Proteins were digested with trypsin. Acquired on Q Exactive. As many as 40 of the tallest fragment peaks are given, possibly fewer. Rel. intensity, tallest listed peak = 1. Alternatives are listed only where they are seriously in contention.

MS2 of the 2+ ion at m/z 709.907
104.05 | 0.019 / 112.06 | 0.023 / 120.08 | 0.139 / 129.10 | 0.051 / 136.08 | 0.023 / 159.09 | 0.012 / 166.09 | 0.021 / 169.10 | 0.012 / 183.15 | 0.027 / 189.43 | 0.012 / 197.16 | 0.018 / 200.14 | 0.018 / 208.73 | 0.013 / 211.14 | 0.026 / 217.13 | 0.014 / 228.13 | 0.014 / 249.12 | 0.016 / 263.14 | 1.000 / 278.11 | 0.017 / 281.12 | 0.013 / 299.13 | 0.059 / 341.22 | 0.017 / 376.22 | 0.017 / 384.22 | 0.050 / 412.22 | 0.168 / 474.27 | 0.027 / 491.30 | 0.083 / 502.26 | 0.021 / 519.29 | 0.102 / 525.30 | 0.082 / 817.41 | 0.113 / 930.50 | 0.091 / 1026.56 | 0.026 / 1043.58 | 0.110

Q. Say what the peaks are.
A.
120.08  imm. F
136.08  imm. Y
166.09  y1
183.15  internal IP-28
200.14  internal NI-28
211.14  internal IP
228.13  internal NI
263.14  y2
278.11  internal YN
281.12  internal PSN-18
299.13  internal PSN
341.22  internal NLI
376.22  y3
412.22  internal NIPS
491.30  a4
502.26  b4-17
519.29  b4
525.30  internal PSNLI
817.41  b7
930.50  b8
1026.56  b9-17
1043.58  b9

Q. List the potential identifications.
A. {"KYNIPSNLILPF": 0.99}

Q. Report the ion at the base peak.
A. The ion y2 gives the peak at m/z 263.14; it corresponds to the last 2 residues (PF), charge 1+.